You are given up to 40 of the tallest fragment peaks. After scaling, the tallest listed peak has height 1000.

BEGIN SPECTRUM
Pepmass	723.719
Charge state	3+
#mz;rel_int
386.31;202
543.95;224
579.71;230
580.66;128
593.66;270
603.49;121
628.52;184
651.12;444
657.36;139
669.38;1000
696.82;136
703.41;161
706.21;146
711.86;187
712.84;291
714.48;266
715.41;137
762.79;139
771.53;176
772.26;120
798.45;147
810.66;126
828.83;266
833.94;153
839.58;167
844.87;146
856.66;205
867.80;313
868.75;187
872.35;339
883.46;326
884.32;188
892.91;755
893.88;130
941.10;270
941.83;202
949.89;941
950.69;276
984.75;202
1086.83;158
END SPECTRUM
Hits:
* RNPVLTEYLVQDLNQNPR (confident, 99%)
PTMs: none; Formula: C94H153N29O30; Theoretical neutral mass: 2168.1338 Da; Backbone bonds with an ion: 8 of 17; Precursor neutral mass: 2168.135 Da
Interpreted peaks: b16^2+ 949.89; b15^2+ 892.91; b10^2+ 593.66; b14^2+ 828.83; b9^2+ 543.95; y7 856.66; y8 984.75; y3 386.31; y5 628.52; b13^2+ 771.53; y7-17 839.58; b9 1086.83; b12-18^2+ 706.21; b13-18^2+ 762.79; b7 810.66

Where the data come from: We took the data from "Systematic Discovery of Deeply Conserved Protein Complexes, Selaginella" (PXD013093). The origin of the sample is Selaginella moellendorffii. Recorded for this sample: run type: fraction series; material: green tissue; extract: native protein extract, size exclusion chromatography; fraction: SEC fraction 26. Protein digestion was performed with trypsin. Run on Orbitrap Fusion Lumos. The fragment scans are low resolution (about ±0.5 m/z).